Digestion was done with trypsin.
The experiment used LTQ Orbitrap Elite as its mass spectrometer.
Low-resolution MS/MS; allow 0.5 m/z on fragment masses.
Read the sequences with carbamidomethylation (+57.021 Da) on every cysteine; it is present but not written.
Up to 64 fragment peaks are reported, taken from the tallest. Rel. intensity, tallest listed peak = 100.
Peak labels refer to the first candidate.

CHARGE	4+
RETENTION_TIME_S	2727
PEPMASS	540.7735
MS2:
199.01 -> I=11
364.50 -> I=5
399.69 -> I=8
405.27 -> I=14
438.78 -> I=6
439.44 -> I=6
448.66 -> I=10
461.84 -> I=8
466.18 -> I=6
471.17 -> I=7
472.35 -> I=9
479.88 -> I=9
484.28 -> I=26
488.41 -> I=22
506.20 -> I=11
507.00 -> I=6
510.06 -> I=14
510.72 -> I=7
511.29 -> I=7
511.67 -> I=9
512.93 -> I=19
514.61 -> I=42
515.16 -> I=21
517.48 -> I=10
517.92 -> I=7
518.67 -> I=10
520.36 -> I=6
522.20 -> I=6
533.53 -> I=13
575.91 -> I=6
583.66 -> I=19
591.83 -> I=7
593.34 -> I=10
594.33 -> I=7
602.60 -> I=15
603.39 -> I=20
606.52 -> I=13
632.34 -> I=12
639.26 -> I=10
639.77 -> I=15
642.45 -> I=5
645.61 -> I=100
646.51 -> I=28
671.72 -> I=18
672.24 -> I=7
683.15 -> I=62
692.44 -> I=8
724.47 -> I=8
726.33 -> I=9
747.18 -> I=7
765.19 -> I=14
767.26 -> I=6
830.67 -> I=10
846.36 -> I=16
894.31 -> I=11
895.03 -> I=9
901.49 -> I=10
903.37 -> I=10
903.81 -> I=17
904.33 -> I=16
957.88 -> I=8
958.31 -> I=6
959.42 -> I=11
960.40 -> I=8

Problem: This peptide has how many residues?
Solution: 18 residues long.

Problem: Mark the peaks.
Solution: y4 (472.35), y5 +C (632.34), y15²⁺ (903.81), y16³⁺ +K (645.61), y17³⁺ +I (683.15), b11²⁺ (671.72), b15²⁺ (901.49), b16²⁺ +L (957.88), b4-H2O (484.28), b10²⁺ or a5 (603.39), b13²⁺ or y13²⁺ (765.19)

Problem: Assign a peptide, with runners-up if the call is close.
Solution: IIKFEGCYHGHADCLLVK - confident

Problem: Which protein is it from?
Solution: Glutamate-1-semialdehyde 2,1-aminomutase (hemL, Q8X4V5), residues 135 to 152.

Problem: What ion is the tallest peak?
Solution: What appears at m/z 645.61 is y16³⁺, namely the last 16 residues (KFEGCYHGHADCLLVK), charge 3+.

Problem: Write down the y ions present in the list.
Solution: y4, y5, y15, y16 and y17.